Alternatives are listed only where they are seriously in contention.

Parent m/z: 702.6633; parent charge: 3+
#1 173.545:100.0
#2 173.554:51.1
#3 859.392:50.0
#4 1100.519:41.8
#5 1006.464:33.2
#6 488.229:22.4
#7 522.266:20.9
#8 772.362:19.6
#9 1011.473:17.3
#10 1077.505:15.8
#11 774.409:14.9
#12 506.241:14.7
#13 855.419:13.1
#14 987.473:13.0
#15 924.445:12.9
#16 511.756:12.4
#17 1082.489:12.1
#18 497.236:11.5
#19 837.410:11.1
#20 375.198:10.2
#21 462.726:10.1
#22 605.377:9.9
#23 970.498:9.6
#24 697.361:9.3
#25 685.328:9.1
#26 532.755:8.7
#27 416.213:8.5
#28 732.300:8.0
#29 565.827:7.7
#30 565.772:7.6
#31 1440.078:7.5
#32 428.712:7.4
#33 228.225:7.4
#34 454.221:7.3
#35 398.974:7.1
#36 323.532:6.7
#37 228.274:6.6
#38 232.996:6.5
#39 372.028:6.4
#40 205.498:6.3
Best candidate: KGETPPSGTSSAFSSYFNNK (prob. 99%)
Modifications: none
Monoisotopic mass: 2104.9702 Da
Precursor error: -1.0 ppm
Cleavages seen: 9 of 19
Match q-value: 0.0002
Source protein: Disabled homolog 2 (Dab2, P98078)
Organism: Mus musculus
Fragment assignments: 375.198 y3; 522.266 y4; 685.328 y5; 772.362 y6; 859.392 y7; 1006.464 y8; 1077.505 y9; 416.213 b4; 855.419 b9; 1100.519 b12; 837.410 b9-H2O; 924.445 b10-H2O; 462.726 b10-H2O(2+); 1011.473 b11-H2O; 506.241 b11-H2O(2+)

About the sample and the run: This sample is of Mus musculus origin. Sample details: material: macrophage protein extract; treatment: LPS stimulation overnight; dose: 500 ng/ml LPS; extract: immunoprecipitation with biotinylated monoclonal antibody. Digestion was done with trypsin. The mass spectrometer used was Orbitrap Fusion Lumos, with HCD as the fragmentation method.